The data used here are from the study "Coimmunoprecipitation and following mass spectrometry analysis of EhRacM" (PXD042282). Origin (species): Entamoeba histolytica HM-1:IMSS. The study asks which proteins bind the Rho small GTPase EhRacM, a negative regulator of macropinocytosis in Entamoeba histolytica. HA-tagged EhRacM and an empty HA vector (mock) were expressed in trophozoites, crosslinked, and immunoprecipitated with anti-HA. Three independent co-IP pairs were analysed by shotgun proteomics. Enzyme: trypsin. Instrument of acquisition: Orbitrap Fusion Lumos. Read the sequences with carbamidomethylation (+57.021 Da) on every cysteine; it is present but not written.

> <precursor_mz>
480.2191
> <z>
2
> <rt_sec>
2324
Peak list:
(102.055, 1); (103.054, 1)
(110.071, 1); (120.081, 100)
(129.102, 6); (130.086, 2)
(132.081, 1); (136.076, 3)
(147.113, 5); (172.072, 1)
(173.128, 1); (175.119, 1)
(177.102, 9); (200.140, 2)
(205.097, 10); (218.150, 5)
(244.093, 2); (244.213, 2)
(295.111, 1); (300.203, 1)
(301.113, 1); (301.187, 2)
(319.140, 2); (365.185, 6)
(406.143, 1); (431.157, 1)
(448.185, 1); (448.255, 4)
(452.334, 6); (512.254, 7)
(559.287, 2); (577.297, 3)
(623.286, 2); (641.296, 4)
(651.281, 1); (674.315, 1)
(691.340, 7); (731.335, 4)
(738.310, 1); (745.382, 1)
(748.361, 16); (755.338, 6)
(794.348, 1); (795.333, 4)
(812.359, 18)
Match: FGNEFM[Oxidation]AK, confident, 99%
PTMs: oxidation on M6 | Molecular formula: C43H62N10O13S | Backbone bonds with an ion: 7 of 7 | Neutral mass: 958.424 Da | Order not shown by the fragments: none
Labelled peaks: 147.11: y(1) | 218.15: y(2) | 365.19: y(3) | 512.25: y(4) | 641.30: y(5) | 755.34: y(6) | 812.36: y(7) | 205.10: b(2) | 319.14: b(3) | 448.19: b(4) | 129.10: y(1)-H2O | 130.09: y(1)-NH3 | 200.14: y(2)-H2O | 301.19: y(3)-CH4SO | 448.26: y(4)-CH4SO | 577.30: y(5)-CH4SO | 623.29: y(5)-H2O | 691.34: y(6)-CH4SO | 738.31: y(6)-NH3 | 748.36: y(7)-CH4SO | 794.35: y(7)-H2O | 795.33: y(7)-NH3 | 431.16: b(4)-NH3 | 177.10: a(2) | 172.07: GN internal | 244.09: NE internal | 295.11: FM[Oxidation] internal | 301.11: GNE internal | 102.06: immonium E | 120.08: immonium F